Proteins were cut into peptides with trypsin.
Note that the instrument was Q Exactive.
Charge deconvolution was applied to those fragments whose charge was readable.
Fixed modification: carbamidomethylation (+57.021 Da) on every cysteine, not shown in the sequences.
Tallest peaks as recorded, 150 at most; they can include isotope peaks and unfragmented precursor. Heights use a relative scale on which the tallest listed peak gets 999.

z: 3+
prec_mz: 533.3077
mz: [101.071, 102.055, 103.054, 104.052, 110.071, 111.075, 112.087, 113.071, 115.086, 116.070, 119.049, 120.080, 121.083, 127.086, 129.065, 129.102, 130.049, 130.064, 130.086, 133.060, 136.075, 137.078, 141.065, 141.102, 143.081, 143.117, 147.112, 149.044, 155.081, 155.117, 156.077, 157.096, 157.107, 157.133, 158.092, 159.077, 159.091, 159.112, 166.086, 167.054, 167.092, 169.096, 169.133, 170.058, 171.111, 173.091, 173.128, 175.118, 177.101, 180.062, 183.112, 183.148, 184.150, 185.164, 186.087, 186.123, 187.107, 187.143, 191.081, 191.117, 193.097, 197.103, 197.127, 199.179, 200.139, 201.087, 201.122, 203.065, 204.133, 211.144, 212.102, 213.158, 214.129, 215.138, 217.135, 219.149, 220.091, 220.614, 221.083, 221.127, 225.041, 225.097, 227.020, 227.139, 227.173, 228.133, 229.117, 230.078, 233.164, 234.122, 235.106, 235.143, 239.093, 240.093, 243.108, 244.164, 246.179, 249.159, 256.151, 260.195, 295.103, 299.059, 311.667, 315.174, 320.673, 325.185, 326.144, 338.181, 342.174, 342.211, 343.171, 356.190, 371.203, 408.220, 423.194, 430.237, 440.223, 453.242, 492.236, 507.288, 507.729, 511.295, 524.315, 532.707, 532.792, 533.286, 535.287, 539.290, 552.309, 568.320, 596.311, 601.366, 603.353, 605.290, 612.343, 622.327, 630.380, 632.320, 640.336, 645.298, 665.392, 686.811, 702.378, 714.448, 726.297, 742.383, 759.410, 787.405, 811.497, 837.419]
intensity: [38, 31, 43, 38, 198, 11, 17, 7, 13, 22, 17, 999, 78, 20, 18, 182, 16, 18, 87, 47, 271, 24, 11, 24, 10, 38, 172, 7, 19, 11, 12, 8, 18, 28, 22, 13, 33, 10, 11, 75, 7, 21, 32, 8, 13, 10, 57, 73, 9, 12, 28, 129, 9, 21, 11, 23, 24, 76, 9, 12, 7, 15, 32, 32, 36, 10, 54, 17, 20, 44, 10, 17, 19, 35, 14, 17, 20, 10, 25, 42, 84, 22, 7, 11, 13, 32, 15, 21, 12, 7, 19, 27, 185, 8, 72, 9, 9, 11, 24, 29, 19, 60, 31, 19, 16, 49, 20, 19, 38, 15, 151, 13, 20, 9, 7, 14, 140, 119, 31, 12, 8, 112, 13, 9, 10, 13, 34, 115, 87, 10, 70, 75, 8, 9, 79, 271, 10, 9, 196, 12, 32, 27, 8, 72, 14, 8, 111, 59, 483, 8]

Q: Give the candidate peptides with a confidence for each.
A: RGEPVTFPLNQVIK
Confidence: 0.99
Alternatives: none

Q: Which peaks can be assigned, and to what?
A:
y1+ +K 147.112
y2+ +I 260.195
y4++ +QV 244.164
y5+ +N 601.366
y6+ +L 714.448
y7+ +P 811.497
b2+ +RG 214.129
b3+ +E 343.171
b4+ +P 440.223
b4++ 220.614
b5+ +V 539.290
b6+ +T 640.336
b6++ 320.673
b7+ +F 787.405
y1-H2O+ 129.102
y1-NH3+ 130.086
b2-NH3+ 197.103
b3-NH3+ 326.144
b4-NH3+ 423.194
b4-NH3++ 212.102
b6-H2O+ 622.327
b6-H2O++ 311.667
a3+ 315.174
a5+ 511.295
a6+ 612.343
a7+ 759.410
internal-PV-CO 169.133
internal-VT-CO 173.128
internal-VT-H2O 183.112
internal-PL-CO 183.148
internal-VI-CO 185.164
internal-PV 197.127
internal-LN-CO 200.139
internal-VT 201.122
internal-PL 211.144
internal-VI 213.158
internal-LN 228.133
internal-NQ 243.108
internal-PLN 325.185
internal-NQV 342.174
internal-LNQ 356.190
internal-PLNQ 453.242
internal-PLNQV 552.309
internal-PLNQVI 665.392
imm Q 101.071
imm E 102.055
imm R-NH3 112.087
imm F 120.080
imm F isotope 121.083
internal-PL-CO isotope 184.150